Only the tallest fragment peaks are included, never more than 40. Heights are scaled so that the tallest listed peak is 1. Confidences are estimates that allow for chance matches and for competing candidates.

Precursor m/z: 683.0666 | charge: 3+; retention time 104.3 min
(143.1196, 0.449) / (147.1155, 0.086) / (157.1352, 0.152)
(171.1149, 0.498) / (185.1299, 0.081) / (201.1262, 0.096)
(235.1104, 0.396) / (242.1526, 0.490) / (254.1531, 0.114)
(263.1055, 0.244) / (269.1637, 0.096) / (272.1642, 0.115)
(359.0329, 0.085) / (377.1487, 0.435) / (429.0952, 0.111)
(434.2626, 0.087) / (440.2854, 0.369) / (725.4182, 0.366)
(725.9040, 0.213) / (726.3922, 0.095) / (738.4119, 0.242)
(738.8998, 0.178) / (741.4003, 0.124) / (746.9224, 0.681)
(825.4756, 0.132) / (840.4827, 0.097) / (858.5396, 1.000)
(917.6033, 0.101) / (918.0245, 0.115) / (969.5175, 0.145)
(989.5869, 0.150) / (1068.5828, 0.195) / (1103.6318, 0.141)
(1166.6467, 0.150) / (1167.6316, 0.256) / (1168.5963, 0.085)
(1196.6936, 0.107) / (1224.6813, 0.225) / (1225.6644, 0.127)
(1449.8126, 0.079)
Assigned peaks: nothing assigned
Possible identities: unassigned

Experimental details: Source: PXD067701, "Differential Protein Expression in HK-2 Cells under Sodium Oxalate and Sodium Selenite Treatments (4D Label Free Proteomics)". The sample was prepared from Homo sapiens. Recorded for this sample: strain: HK-2; material: cells. Enzymatic digestion was performed using trypsin. Fragmentation by HCD; spectra measured on Q Exactive.